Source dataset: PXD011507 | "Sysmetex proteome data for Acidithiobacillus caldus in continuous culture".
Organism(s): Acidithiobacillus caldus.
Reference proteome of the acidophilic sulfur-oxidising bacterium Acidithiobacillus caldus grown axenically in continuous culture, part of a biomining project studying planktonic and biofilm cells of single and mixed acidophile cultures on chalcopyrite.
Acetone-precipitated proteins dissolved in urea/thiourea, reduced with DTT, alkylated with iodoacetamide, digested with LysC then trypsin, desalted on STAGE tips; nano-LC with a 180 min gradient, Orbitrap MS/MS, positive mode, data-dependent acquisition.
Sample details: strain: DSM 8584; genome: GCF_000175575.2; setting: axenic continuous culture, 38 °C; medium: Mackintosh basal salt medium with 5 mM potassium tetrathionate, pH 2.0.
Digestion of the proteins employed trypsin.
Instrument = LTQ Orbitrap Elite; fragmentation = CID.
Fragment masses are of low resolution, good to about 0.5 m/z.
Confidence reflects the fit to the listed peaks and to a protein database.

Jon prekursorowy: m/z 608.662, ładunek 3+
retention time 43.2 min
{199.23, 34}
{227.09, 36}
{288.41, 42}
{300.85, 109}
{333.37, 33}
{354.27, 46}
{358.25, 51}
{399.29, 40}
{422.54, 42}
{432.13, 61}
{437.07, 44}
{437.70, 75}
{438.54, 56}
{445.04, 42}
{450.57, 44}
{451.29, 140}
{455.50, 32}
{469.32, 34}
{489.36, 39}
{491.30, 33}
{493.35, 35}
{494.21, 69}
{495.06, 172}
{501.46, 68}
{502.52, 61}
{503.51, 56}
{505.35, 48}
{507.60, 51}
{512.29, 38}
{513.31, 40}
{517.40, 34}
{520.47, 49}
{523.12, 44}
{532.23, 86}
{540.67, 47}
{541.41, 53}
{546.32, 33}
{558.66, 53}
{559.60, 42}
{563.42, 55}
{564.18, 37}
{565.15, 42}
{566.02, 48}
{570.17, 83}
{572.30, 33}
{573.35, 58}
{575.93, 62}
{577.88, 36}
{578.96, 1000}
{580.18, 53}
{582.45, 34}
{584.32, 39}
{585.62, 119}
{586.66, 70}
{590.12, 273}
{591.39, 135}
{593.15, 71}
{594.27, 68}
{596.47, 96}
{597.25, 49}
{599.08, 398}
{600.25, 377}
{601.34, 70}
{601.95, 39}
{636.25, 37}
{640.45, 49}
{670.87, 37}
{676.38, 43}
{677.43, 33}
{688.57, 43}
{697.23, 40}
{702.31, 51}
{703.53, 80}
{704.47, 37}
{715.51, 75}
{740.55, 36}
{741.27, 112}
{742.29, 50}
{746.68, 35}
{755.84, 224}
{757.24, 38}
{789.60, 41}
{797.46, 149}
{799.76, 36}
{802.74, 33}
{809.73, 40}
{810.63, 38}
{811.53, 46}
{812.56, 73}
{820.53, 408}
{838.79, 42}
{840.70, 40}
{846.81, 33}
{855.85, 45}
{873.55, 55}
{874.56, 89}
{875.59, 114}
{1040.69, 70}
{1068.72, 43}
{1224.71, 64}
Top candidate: LAEGLRPDGSLDPAVASR
Estimated confidence: 0.99
PTMs: none; Chemical formula: C77H130N24O27; Calculated mass: 1822.9537 Da; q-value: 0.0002; Residues whose order the peaks leave open: L1-A2, G4-R6, P7-L11, P13-R18
Fragment annotation:
| m/z | ion |
|---|---|
| 820.53 | y16^2+ |
| 755.84 | y15^2+ |
| 300.85 | y6^2+ |
| 715.51 | y7 |
| 1224.71 | b12 |
| 640.45 | b6 |